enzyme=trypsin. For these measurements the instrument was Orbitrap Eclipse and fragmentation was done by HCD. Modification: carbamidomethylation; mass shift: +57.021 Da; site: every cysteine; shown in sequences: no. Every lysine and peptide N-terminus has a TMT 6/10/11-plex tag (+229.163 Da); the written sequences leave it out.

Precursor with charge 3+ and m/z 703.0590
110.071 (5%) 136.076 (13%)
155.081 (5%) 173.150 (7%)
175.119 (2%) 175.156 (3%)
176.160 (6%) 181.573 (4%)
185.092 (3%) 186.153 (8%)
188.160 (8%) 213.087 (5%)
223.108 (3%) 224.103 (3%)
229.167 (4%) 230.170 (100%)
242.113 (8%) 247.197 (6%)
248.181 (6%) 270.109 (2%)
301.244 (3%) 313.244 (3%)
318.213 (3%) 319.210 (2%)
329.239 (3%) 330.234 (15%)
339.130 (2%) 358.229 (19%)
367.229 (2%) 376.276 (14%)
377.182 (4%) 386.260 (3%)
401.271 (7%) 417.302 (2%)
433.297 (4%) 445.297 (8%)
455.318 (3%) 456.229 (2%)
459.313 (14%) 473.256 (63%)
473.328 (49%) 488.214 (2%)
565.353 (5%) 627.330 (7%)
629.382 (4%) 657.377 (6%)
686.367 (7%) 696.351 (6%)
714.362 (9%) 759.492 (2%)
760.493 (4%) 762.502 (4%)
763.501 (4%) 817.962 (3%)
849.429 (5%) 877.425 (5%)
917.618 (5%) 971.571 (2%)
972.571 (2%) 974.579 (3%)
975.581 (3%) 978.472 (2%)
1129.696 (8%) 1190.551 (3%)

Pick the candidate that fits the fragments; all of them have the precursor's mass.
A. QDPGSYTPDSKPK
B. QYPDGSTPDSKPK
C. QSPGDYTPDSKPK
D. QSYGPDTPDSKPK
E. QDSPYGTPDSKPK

A (QDPGSYTPDSKPK). Count of matched b and y ions: 14 for A, 10 for B, 11 for C, 10 for D and 12 for E.

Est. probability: 99%
Explained peaks:
| m/z | ion |
|---|---|
| 230.170 | intact tag |
| 473.256 | b2+ |
| 473.328 | y2+ |
| 358.229 | b1+ |
| 330.234 | a1+ |
| 459.313 | y4++ |
| 376.276 | y1+ |
| 136.076 | imm Y |
| 714.362 | b5+ |
| 242.113 | internal-PGS |
| 1129.696 | y6+ |
| 445.297 | internal-SK |
| 627.330 | b4+ |
| 686.367 | a5+ |
| 696.351 | b5-H2O+ |
| 657.377 | internal-PDSK |
| 849.429 | a6+ |
| 877.425 | b6+ |
| 155.081 | internal-PG |
| 565.353 | y6++ |
| 917.618 | y4+ |
| 213.087 | internal-DP |
| 224.103 | internal-PGS-H2O |
| 455.318 | y2-H2O+ |
| 1190.551 | b9+ |
| 817.962 | y11++ |
| 185.092 | internal-DP-CO |
| 456.229 | b2-NH3+ |
| 978.472 | b7+ |
| 270.109 | internal-DPG |
| 417.302 | internal-SK-CO |